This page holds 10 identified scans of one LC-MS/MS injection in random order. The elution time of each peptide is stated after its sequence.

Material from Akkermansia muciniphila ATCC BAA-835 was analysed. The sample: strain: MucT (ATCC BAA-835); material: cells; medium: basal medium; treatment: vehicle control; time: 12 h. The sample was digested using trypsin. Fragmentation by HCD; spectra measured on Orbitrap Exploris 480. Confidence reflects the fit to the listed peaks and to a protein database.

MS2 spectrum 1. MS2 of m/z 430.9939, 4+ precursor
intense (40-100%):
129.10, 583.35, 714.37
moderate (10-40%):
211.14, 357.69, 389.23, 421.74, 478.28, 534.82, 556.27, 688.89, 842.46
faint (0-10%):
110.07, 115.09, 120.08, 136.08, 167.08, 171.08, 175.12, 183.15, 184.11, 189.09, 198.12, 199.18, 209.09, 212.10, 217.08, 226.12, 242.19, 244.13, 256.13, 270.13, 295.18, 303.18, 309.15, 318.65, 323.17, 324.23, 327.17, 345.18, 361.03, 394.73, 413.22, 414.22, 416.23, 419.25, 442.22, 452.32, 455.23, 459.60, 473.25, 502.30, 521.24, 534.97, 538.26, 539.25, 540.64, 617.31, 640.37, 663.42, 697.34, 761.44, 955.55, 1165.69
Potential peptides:
1. TDKPNPLLKPWQQR [0.99]
What each peak is: 714.37 = y5; 583.35 = y9^2; 357.69 = y5^2; 688.89 = y11^2; 389.23 = y9^3; 556.27 = b5; 421.74 = y6^2; 842.46 = y6; 478.28 = y7^2; 211.14 = internal PL; 534.82 = y8^2; 183.15 = internal PL-28; 955.55 = y7; 617.31 = y4; 327.17 = b6^2; 242.19 = internal LK; 212.10 = internal PN; 539.25 = b5-17; 502.30 = y12^3; 324.23 = internal PLL; 540.64 = y13^3; 175.12 = y1; 184.11 = internal PN-28; 640.37 = y10^2; 697.34 = y5-17; 538.26 = b5-18; 303.18 = y2; 244.13 = internal DK; 1165.69 = y9; 459.60 = y11^3; 217.08 = b2; 270.13 = b5-17^2; 663.42 = internal PNPLLK; 413.22 = y6-17^2; 452.32 = internal PLLK; 455.23 = internal DKPN; 345.18 = b3; 318.65 = b6-17^2; 309.15 = internal PNP; 189.09 = a2
tR = 21.7 min

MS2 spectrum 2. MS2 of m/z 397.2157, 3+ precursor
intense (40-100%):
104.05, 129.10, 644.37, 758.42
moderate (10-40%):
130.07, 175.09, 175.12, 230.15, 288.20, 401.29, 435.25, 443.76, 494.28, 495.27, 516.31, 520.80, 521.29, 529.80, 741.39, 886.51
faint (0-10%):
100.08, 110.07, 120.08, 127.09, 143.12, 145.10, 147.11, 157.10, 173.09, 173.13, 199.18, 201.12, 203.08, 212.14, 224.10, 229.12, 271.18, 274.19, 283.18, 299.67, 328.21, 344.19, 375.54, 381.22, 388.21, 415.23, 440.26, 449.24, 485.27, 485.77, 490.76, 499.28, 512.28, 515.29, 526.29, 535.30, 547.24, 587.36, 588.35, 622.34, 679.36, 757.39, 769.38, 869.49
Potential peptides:
1. MATKNGADIIR [0.99]
What each peak is: 758.42 = y7; 104.05 = immonium M; 644.37 = y6; 516.31 = y4; 443.76 = y8^2; 175.09 = a2; 401.29 = y3; 529.80 = y10^2; 494.28 = y9^2; 521.29 = y10-17^2; 288.20 = y2; 175.12 = y1; 886.51 = y8; 741.39 = y7-17; 230.15 = internal TK; 435.25 = y8-17^2; 520.80 = y10-18^2; 203.08 = b2; 485.77 = y9-17^2; 145.10 = internal AT-28; 173.09 = internal AT; 201.12 = internal DI-28; 415.23 = internal ATKN; 212.14 = internal TK-18; 271.18 = y2-17; 344.19 = internal TKN; 485.27 = y9-18^2; 229.12 = internal DI
tR = 11.7 min

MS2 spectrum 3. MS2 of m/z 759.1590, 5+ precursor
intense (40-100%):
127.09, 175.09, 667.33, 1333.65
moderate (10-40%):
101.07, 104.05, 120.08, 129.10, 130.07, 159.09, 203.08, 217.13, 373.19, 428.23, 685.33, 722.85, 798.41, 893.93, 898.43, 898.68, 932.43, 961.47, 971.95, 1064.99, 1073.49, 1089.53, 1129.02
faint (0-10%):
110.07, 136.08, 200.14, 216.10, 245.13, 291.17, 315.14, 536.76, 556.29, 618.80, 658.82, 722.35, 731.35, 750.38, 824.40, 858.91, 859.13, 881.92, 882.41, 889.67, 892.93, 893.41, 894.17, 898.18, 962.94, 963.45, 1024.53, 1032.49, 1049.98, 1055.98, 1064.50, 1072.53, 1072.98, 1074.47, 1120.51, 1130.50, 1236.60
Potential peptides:
1. AMGTTNVDSSRFKDSMSITDWQPFQYLEQHGSK [0.99]
What each peak is: 175.09 = a2; 667.33 = y11^2; 1333.65 = y11; 159.09 = immonium W; 961.47 = y8; 203.08 = b2; 798.41 = y7; 1089.53 = y9; 685.33 = y6; 373.19 = internal QPF; 101.07 = immonium Q; 217.13 = internal PF-28; 129.10 = y1-18; 722.85 = y12-17^2; 932.43 = y15^2; 428.23 = y4; 120.08 = immonium F; 104.05 = immonium M; 136.08 = immonium Y; 1120.51 = b11; 245.13 = internal PF; 315.14 = internal WQ; 722.35 = y12-18^2; 110.07 = immonium H; 1236.60 = y10; 658.82 = y11-17^2; 556.29 = y5; 291.17 = y3; 824.40 = y13^2; 731.35 = y12^2; 1032.49 = y17^2; 618.80 = y10^2; 1072.98 = b20^2; 536.76 = y9-17^2; 216.10 = internal TN
tR = 38.7 min

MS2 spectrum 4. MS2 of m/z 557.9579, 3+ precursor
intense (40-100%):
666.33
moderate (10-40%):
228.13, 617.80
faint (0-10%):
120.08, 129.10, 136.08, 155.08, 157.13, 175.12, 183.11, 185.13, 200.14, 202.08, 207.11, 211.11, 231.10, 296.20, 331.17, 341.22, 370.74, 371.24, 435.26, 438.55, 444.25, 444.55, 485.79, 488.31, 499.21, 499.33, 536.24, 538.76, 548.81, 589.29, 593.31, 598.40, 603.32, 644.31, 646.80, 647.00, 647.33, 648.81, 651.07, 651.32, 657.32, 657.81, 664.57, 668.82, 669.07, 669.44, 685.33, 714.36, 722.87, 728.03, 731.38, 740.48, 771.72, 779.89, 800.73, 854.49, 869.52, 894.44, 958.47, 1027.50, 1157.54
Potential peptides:
1. LNIPGTTGGTNWRER [0.99]
What each peak is: 666.33 = y12^2; 228.13 = b2; 617.80 = y11^2; 657.81 = y12-17^2; 444.55 = y12^3; 722.87 = y13^2; 211.11 = b2-17; 779.89 = y14^2; 175.12 = y1; 200.14 = a2; 657.32 = y12-18^2; 589.29 = y10^2; 341.22 = b3; 538.76 = y9^2; 714.36 = y13-17^2; 155.08 = internal PG
tR = 24.3 min

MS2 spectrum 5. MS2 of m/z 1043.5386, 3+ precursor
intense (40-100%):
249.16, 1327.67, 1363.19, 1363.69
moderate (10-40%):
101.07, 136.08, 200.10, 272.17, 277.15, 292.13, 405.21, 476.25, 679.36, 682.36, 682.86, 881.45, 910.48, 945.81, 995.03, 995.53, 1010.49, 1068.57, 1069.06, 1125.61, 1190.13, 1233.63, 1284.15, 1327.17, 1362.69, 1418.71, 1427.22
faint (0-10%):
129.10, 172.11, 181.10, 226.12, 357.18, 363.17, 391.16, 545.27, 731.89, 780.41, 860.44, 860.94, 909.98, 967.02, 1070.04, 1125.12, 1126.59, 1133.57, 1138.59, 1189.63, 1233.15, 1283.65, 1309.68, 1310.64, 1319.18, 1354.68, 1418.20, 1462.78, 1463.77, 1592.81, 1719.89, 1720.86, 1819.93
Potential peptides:
1. IYQASTSELFGLVQEVPQKETTPFYPR [0.99]
What each peak is: 1363.69 = y11; 249.16 = a2; 405.21 = b3; 995.53 = y17^2 13C; 136.08 = immonium Y; 101.07 = immonium Q; 277.15 = b2; 292.13 = internal YQ; 679.36 = y5; 1068.57 = y18^2; 682.86 = y11^2 13C; 995.03 = y17^2; 682.36 = y11^2; 476.25 = b4; 200.10 = internal QA; 1418.71 = y25-17^2 13C; 1010.49 = y8; 1327.17 = y23^2; 910.48 = y15^2 13C; 272.17 = y2; 881.45 = y7; 1362.69 = y24^2; 363.17 = internal YQA; 1125.12 = y19^2; 1233.15 = y21^2; 1463.77 = y12 13C; 909.98 = y15^2; 1462.78 = y12; 860.94 = y14^2 13C; 172.11 = internal QA-28; 1283.65 = y22^2; 1138.59 = y9; 1719.89 = y14; 860.44 = y14^2; 357.18 = internal VQE; 731.89 = y12^2; 780.41 = y6; 1189.63 = y20^2; 1418.20 = y25-17^2; 545.27 = b5-18; 226.12 = internal PQ; 1310.64 = b12
tR = 42.2 min

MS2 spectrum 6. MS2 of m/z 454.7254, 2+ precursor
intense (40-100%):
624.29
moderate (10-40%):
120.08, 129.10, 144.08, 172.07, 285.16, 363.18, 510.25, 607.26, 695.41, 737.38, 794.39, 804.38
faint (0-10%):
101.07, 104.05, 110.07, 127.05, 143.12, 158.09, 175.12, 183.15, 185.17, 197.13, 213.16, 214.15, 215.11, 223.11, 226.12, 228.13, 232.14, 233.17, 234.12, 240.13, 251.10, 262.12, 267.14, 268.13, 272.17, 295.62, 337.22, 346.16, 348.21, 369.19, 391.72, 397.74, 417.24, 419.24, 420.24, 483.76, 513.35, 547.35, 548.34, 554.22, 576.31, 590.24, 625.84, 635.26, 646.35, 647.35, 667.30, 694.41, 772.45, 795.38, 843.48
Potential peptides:
1. NGINFMGR [0.99]
What each peak is: 624.29 = y5; 172.07 = b2; 510.25 = y4; 363.18 = y3; 607.26 = y5-17; 285.16 = b3; 737.38 = y6; 794.39 = y7; 120.08 = immonium F; 144.08 = a2; 232.14 = y2; 175.12 = y1; 268.13 = b3-17; 262.12 = internal NF; 369.19 = y6^2; 346.16 = y3-17; 267.14 = b3-18; 215.11 = y2-17; 228.13 = internal IN; 158.09 = y1-17; 234.12 = internal NF-28; 104.05 = immonium M
tR = 25.3 min

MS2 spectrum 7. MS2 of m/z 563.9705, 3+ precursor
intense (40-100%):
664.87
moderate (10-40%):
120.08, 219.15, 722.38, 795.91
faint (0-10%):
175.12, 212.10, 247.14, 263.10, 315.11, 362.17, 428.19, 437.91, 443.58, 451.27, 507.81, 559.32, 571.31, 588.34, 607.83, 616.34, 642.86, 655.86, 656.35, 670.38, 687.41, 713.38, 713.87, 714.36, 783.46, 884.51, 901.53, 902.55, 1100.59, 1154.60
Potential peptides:
1. VFDPNCLTIVWARR [0.99]
What each peak is: 664.87 = y11^2; 722.38 = y12^2; 120.08 = immonium F; 219.15 = a2; 795.91 = y13^2; 247.14 = b2; 616.34 = y10^2; 656.35 = y11-17^2; 443.58 = y11^3; 175.12 = y1; 362.17 = b3; 559.32 = y9^2; 713.87 = y12-17^2; 884.51 = y7-17; 670.38 = y5-17; 315.11 = internal PNC; 263.10 = internal FD; 212.10 = internal PN; 571.31 = y4-17; 655.86 = y11-18^2; 713.38 = y12-18^2; 607.83 = y10-17^2; 783.46 = y6-17; 507.81 = y8^2; 687.41 = y5; 451.27 = y7^2; 588.34 = y4; 428.19 = internal PNCL; 901.53 = y7; 1100.59 = y9-17
tR = 40.0 min

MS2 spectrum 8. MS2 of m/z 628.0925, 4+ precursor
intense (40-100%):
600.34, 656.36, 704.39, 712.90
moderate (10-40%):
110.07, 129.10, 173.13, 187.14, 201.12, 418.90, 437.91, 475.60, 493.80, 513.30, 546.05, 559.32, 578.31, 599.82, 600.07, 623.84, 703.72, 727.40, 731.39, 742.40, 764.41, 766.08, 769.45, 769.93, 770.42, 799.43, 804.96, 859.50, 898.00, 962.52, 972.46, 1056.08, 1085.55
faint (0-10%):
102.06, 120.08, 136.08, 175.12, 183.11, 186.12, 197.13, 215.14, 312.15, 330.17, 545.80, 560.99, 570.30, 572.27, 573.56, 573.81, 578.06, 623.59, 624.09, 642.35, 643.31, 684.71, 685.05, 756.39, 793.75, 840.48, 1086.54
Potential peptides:
1. LSEAGKEDAALLGHMMLAVGRIAR [0.99]
What each peak is: 656.36 = y12^2; 712.90 = y13^2; 704.39 = y13-17^2; 799.43 = y23^3; 559.32 = y10^2; 599.82 = b12^2; 972.46 = b10; 418.90 = y11^3; 962.52 = y18^2; 769.45 = y14^2; 727.40 = y21^3; 703.72 = y20^3; 437.91 = y12^3; 475.60 = y13^3; 1085.55 = b11; 493.80 = y9^2; 201.12 = b2; 513.30 = y14^3; 173.13 = a2; 898.00 = y17^2; 546.05 = y21^4 13C; 578.31 = y22^4 13C; 110.07 = immonium H; 623.84 = precursor-17^4; 685.05 = y19^3 13C; 840.48 = y16^2; 312.15 = b3-18; 578.06 = y22^4; 624.09 = precursor-17^4 13C; 186.12 = internal GK; 175.12 = y1; 623.59 = precursor-18^4; 545.80 = y21^4; 684.71 = y19^3; 330.17 = b3; 102.06 = immonium E; 183.11 = b2-18
tR = 41.8 min

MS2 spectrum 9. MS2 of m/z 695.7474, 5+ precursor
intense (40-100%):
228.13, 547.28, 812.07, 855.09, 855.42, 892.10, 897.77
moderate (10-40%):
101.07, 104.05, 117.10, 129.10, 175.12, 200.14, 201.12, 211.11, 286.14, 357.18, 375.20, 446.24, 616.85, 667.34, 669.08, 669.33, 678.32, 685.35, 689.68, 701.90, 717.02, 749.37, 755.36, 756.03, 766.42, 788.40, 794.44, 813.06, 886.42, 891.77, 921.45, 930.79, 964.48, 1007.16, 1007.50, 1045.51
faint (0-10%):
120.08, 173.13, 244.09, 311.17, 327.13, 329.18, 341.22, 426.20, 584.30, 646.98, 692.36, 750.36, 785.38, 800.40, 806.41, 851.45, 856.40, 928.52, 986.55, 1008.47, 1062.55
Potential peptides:
1. VQLDGATVQEAVDYLRSQARTHDATAMTAAER [0.99]
What each peak is: 855.42 = y23^3 13C; 897.77 = y24^3; 228.13 = b2; 855.09 = y23^3; 812.07 = y22^3; 547.28 = y5; 1007.50 = y28^3 13C; 930.79 = y25^3; 964.48 = y26^3; 788.40 = y21^3; 211.11 = b2-17; 446.24 = y4; 678.32 = y6; 667.34 = b7-18; 1007.16 = y28^3; 1045.51 = y29^3; 101.07 = immonium Q; 749.37 = y7; 766.42 = b8-18; 717.02 = y19^3; 755.36 = y20^3; 685.35 = b7; 375.20 = y3; 921.45 = y9; 175.12 = y1; 200.14 = a2; 286.14 = internal LDG; 104.05 = immonium M; 201.12 = internal TV; 357.18 = internal QLD; 341.22 = b3; 311.17 = internal TVQ-18; 329.18 = internal TVQ; 584.30 = b6; 244.09 = internal DGA; 173.13 = internal TV-28
tR = 40.1 min

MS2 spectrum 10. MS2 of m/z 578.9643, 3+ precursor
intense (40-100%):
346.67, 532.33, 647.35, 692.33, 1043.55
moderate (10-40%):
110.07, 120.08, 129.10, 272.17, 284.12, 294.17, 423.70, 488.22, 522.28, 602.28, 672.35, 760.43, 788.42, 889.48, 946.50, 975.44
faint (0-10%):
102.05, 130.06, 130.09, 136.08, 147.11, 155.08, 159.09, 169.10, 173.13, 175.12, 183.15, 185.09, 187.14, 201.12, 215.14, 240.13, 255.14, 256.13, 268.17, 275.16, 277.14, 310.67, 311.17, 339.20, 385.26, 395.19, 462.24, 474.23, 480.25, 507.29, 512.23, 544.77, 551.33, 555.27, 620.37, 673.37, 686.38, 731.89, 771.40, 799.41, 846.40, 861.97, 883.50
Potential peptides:
1. HRWPDPGELDFLPR [0.99]
What each peak is: 346.67 = b5^2; 692.33 = b5; 1043.55 = y9; 647.35 = y5; 532.33 = y4; 760.43 = y6; 488.22 = b8^2; 946.50 = y8; 110.07 = immonium H; 522.28 = y9^2; 272.17 = y2; 423.70 = b7^2; 284.12 = internal PGE; 975.44 = b8; 120.08 = immonium F; 602.28 = b10^2; 889.48 = y7; 294.17 = b2; 480.25 = b3; 385.26 = y3; 255.14 = y2-17; 277.14 = b2-17; 175.12 = y1; 555.27 = internal RWPD; 846.40 = b7; 395.19 = b6^2; 512.23 = internal PGELD; 155.08 = internal PG; 102.05 = immonium E; 799.41 = y13^2; 159.09 = immonium W; 544.77 = b9^2; 462.24 = b3-18
tR = 33.8 min